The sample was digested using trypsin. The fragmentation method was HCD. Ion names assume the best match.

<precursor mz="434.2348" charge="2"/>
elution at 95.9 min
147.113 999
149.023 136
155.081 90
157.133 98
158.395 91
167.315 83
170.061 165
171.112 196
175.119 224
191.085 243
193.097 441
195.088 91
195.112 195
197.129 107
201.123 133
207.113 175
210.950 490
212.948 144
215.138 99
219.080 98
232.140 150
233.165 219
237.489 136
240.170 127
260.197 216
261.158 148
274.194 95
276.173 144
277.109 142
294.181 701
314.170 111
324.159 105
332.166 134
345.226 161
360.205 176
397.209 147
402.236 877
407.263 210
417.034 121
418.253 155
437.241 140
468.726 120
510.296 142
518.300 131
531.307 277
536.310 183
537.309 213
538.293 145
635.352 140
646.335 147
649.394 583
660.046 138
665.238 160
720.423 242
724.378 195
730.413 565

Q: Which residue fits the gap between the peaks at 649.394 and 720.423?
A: The gap is 71.029, which matches alanine (A), residue mass 71.037.

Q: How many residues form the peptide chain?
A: 7 amino acid residues.

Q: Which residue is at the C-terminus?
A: K (lysine).

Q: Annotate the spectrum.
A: 147.113 = y1 +K, 294.181 = y2 +F, 407.263 = y3 +L, 536.310 = y4 +E, 649.394 = y5 +L, 720.423 = y6 +A, 219.080 = b2 +M[Oxidation]A, 332.166 = b3 +L, 276.173 = y2-H2O, 518.300 = y4-H2O, 155.081 = b2-CH4SO, 397.209 = b4-CH4SO, 510.296 = b5-CH4SO, 191.085 = a2, 402.236 = parent-CH4SO++, 314.170 = internal ALE

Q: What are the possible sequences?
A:
- M[Oxidation]ALELFK: strong

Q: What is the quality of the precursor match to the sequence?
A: By calculation the m/z is 434.2359, which means an error of -2.5 ppm.

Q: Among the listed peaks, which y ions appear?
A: y1, y2, y3, y4, y5 and y6.

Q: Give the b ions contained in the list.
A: b2 and b3.